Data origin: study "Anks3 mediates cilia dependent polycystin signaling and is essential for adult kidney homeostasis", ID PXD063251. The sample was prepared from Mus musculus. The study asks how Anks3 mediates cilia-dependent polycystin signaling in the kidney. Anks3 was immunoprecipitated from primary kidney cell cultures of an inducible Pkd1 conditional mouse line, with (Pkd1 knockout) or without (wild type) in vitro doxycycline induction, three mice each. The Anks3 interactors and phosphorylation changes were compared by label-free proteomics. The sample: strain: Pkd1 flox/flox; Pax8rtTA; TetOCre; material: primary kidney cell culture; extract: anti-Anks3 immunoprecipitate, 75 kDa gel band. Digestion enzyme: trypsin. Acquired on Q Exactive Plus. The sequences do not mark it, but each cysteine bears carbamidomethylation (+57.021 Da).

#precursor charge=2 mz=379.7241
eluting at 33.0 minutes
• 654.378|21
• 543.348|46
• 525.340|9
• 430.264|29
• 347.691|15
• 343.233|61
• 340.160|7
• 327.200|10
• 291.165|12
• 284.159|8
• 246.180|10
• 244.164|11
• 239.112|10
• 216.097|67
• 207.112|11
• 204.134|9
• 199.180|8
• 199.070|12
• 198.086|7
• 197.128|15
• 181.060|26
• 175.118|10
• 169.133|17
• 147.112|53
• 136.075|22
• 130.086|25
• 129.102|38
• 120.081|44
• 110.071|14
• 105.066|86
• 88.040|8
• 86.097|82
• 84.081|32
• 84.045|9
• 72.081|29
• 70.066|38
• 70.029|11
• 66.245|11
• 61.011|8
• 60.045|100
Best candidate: SQLSPVK - almost certain
Modifications: none
Formula: C33H59N9O11
Error: +0.3 ppm
Share of listed intensity explained: 69%
Backbone bonds with an ion: 5 of 6
From protein: Translation initiation factor IF-2, mitochondrial (Mtif2, Q91YJ5)
Taxon: Mus musculus
Interpreted peaks:
- 60.045: a1
- 70.066: imm P
- 72.081: imm V
- 84.045: imm Q-NH3
- 84.081: imm K-NH3
- 86.097: imm L/I
- 129.102: y1-H2O
- 130.086: y1-NH3
- 147.112: y1
- 169.133: int. PV-CO
- 197.128: int. PV
- 198.086: b2-H2O
- 199.070: b2-NH3
- 216.097: b2
- 246.180: y2
- 284.159: int. SPV
- 327.200: y6-H2O++
- 343.233: y3
- 430.264: y4
- 525.340: y5-H2O
- 543.348: y5
- 654.378: y6-NH3